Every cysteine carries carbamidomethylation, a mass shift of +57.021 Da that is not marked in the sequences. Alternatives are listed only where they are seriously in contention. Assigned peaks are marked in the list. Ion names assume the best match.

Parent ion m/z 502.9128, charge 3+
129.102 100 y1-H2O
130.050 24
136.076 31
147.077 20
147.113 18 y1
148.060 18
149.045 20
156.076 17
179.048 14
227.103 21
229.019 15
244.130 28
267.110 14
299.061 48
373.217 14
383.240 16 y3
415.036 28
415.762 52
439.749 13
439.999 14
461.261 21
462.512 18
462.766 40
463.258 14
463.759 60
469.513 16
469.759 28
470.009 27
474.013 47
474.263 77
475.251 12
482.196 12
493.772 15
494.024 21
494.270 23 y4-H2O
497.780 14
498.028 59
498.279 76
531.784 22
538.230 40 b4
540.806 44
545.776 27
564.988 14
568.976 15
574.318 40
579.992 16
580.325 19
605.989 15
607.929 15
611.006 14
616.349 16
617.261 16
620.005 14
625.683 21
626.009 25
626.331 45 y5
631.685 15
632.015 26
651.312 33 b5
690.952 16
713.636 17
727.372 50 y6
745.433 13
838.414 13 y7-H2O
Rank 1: KM[+15.9949]FDLETNEHVK
Posterior probability: 0.90
Lower-ranked matches: none close
Chemical formula: C65H103N17O22S
Precursor error: -1.2 ppm
Intensity explained: 20%
Bond coverage: 6 of 11
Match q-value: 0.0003
Measured neutral mass: 1505.717 Da
Residues the ladder does not order: K1-D4, N8-E9, H10-V11

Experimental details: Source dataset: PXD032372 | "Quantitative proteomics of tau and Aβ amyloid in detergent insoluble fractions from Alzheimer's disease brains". Species sampled: Homo sapiens. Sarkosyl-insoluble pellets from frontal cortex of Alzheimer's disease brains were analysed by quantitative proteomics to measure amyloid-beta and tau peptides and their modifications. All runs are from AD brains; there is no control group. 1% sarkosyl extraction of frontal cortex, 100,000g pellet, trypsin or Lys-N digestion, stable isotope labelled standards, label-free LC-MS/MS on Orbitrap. Recorded for this sample: material: frontal cortex; clinical group: Alzheimer's disease. Digest: Lys-N. Fragmentation: HCD; instrument: Orbitrap Eclipse.